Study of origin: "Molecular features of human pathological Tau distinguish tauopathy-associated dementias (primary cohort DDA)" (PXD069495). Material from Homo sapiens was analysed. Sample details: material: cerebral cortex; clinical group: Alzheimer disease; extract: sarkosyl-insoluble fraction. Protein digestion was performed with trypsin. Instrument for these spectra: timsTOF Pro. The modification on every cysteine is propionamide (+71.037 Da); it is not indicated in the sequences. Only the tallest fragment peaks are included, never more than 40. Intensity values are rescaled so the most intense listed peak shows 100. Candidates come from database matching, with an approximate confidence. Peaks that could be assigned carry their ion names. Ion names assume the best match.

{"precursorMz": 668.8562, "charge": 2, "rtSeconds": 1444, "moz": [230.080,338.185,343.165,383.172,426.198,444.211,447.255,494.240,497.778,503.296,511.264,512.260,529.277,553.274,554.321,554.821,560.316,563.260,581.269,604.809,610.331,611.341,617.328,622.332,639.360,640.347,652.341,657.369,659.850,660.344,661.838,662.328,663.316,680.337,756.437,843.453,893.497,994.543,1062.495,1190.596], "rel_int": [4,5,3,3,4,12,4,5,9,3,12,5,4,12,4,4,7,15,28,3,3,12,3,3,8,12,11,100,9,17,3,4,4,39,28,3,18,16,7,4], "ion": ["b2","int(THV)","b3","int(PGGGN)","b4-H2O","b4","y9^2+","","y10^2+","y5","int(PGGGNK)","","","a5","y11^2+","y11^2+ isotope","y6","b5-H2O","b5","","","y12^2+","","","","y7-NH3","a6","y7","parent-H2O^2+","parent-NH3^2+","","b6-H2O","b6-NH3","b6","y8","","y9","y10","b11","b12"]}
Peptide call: DNITHVPGGGNKK
Conf.: almost certain, 99%
Error: +6.2 ppm
Backbone bonds with an ion: 10 of 12
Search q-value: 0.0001
From protein: Microtubule-associated protein tau (MAPT, P10636)
Taxon: Homo sapiens
Measured neutral mass: 1335.698 Da
Termini: one end was not made by the enzyme
Residues the ladder does not order: G9-N11